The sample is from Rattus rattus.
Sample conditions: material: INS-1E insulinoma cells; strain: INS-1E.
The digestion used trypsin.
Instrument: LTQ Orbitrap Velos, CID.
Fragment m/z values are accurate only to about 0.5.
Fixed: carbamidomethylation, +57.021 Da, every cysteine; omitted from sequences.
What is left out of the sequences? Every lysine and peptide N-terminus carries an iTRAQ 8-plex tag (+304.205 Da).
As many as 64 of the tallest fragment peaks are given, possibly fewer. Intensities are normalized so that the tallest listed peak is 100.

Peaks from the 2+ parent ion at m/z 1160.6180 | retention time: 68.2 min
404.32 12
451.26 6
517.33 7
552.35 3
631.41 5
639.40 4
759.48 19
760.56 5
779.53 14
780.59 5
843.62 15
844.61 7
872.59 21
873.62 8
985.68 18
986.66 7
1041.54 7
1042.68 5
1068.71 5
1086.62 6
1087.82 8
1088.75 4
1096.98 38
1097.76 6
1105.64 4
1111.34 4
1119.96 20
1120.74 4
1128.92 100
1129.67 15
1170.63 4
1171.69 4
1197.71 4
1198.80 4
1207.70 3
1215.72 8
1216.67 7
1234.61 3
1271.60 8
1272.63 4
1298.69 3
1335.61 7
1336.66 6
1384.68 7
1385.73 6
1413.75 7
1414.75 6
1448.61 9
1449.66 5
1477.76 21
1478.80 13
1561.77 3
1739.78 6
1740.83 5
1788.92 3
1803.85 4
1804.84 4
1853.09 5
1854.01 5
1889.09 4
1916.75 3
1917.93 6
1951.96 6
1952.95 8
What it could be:
#1 VINQILTEM(ox)DGM(ox)STK (prob. 99%)
Elemental formula: C84[13C]14H170N24[15N]2O33S2; Calculated mass: 2319.2275 Da; Precursor error: -2.6 ppm; Backbone bonds with an ion: 12 of 14; Protein: Transitional endoplasmic reticulum ATPase (Vcp, P46462); Location: 600-614; Neutral mass: 2319.221 Da
Explained peaks:
404.32 12 b1
451.26 6 y1
517.33 7 b2
552.35 3 y2
631.41 5 b3
639.40 4 y3
759.48 19 b4
760.56 5 b4 isotope
779.53 14 n/a
780.59 5 n/a
843.62 15 y5
844.61 7 n/a
872.59 21 b5
873.62 8 b5 isotope
985.68 18 b6
986.66 7 b6 isotope
1041.54 7 n/a
1042.68 5 n/a
1068.71 5 b7-H2O
1086.62 6 b7
1087.82 8 n/a
1088.75 4 n/a
1096.98 38 n/a
1097.76 6 n/a
1105.64 4 y7
1111.34 4 n/a
1119.96 20 n/a
1120.74 4 n/a
1128.92 100 n/a
1129.67 15 n/a
1170.63 4 n/a
1171.69 4 n/a
1197.71 4 b8-H2O
1198.80 4 n/a
1207.70 3 n/a
1215.72 8 b8
1216.67 7 n/a
1234.61 3 y8
1271.60 8 n/a
1272.63 4 n/a
1298.69 3 n/a
1335.61 7 y9
1336.66 6 y9 isotope
1384.68 7 n/a
1385.73 6 n/a
1413.75 7 n/a
1414.75 6 n/a
1448.61 9 y10
1449.66 5 y10 isotope
1477.76 21 b10
1478.80 13 b10 isotope
1561.77 3 y11
1739.78 6 n/a
1740.83 5 n/a
1788.92 3 n/a
1803.85 4 y13
1804.84 4 y13 isotope
1853.09 5 n/a
1854.01 5 n/a
1889.09 4 n/a
1916.75 3 n/a
1917.93 6 n/a
1951.96 6 n/a
1952.95 8 n/a